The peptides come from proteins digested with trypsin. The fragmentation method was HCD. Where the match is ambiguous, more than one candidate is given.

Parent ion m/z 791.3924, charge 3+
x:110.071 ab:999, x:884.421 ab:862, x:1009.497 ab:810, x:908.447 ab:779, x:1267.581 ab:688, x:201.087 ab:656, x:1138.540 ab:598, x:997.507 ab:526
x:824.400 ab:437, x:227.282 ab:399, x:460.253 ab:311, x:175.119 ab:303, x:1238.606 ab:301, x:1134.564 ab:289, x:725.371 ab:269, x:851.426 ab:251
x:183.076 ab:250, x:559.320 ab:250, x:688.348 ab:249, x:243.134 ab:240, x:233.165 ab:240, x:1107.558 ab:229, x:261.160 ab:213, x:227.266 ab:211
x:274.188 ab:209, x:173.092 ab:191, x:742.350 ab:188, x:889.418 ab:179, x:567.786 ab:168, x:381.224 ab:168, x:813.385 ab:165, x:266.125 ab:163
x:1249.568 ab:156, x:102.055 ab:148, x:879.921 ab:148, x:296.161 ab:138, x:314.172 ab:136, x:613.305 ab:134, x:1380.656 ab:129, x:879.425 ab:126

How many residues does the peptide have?
21 amino acid residues.

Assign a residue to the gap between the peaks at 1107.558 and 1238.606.
Between the peaks lies a gap of 131.048, matching methionine (M), for which the residue mass is 131.040.

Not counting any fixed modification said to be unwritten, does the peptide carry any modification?
No reportable modification.

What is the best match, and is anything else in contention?
IFAQHQPDAVMHLAAESHVDR
Match confidence: 99%

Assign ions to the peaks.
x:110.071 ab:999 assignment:Imm-H, x:884.421 ab:862 assignment:y(8), x:1009.497 ab:810 assignment:?, x:908.447 ab:779 assignment:?, x:1267.581 ab:688 assignment:?, x:201.087 ab:656 assignment:internal AE, x:1138.540 ab:598 assignment:?, x:997.507 ab:526 assignment:y(9)
x:824.400 ab:437 assignment:y(15)^2+, x:227.282 ab:399 assignment:?, x:460.253 ab:311 assignment:b(4), x:175.119 ab:303 assignment:y(1), x:1238.606 ab:301 assignment:b(11), x:1134.564 ab:289 assignment:y(10), x:725.371 ab:269 assignment:b(6), x:851.426 ab:251 assignment:?
x:183.076 ab:250 assignment:internal AE-H2O, x:559.320 ab:250 assignment:?, x:688.348 ab:249 assignment:?, x:243.134 ab:240 assignment:?, x:233.165 ab:240 assignment:a(2), x:1107.558 ab:229 assignment:b(10), x:261.160 ab:213 assignment:b(2), x:227.266 ab:211 assignment:?
x:274.188 ab:209 assignment:?, x:173.092 ab:191 assignment:internal AE-CO, x:742.350 ab:188 assignment:y(6), x:889.418 ab:179 assignment:?, x:567.786 ab:168 assignment:y(10)^2+, x:381.224 ab:168 assignment:?, x:813.385 ab:165 assignment:y(7), x:266.125 ab:163 assignment:internal QH
x:1249.568 ab:156 assignment:?, x:102.055 ab:148 assignment:Imm-E, x:879.921 ab:148 assignment:y(16)-NH3^2+, x:296.161 ab:138 assignment:?, x:314.172 ab:136 assignment:?, x:613.305 ab:134 assignment:y(5), x:1380.656 ab:129 assignment:?, x:879.425 ab:126 assignment:y(16)-H2O^2+

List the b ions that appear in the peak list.
b2, b4, b6, b10 and b11.

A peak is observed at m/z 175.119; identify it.
m/z 175.119 is y(1): the last residue (R), charge 1+.

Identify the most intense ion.
The identity of the m/z 110.071 peak is Imm-H: the immonium ion of histidine.